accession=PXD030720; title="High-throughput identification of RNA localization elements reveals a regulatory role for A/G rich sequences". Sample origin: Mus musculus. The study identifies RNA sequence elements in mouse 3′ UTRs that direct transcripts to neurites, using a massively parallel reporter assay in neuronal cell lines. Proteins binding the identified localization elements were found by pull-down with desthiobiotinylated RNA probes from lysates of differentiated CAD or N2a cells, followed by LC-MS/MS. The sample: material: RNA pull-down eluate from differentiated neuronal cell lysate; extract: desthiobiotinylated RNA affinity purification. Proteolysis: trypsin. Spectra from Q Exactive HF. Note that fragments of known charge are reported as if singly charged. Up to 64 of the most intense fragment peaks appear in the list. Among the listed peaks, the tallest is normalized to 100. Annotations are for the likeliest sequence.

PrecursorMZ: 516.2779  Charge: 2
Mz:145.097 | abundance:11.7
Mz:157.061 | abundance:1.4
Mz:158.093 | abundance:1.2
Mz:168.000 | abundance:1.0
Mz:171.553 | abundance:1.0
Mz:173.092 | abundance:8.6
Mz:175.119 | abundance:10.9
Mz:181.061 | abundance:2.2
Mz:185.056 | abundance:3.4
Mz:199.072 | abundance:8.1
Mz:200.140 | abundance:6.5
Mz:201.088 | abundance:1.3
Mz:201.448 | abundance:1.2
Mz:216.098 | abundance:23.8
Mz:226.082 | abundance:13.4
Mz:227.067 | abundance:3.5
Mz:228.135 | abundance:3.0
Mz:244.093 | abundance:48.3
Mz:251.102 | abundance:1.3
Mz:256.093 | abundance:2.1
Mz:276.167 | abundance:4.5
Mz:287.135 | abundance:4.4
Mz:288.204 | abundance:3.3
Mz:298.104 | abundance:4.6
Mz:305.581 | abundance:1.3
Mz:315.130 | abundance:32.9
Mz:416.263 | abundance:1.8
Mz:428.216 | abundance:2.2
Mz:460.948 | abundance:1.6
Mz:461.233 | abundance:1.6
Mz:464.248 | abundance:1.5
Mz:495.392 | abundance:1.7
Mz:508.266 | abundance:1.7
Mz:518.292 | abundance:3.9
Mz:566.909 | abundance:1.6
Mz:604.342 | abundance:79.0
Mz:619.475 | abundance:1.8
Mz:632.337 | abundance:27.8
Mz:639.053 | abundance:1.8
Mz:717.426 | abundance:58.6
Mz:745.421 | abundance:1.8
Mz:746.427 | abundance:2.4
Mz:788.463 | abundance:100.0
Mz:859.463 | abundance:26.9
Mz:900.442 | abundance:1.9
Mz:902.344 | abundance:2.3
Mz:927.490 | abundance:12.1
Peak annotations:
| m/z | ion |
|---|---|
| 175.119 | y1 +R |
| 288.204 | y2 +L |
| 416.263 | y3 +Q |
| 604.342 | y5 +ST |
| 717.426 | y6 +L |
| 788.463 | y7 +A |
| 244.093 | b2 +NE |
| 315.130 | b3 +A |
| 428.216 | b4 +L |
| 158.093 | y1-NH3 |
| 226.082 | b2-H2O |
| 227.067 | b2-NH3 |
| 298.104 | b3-NH3 |
| 216.098 | a2 |
| 287.135 | a3 |
| 173.092 | internal-EA-CO |
| 201.088 | internal-EA |
Candidate: NEALSTQLR
P(correct): 0.99
Lower-ranked matches: n/a
Chemical formula: C42H74N14O16 | Calculated mass: 1030.5407 Da | Precursor error: +0.5 ppm | Matched intensity: 74% | Backbone bonds with an ion: 6 of 8 | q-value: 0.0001 | Species: Mus musculus | Order not fixed by the main ion series: N1-E2, S5-T6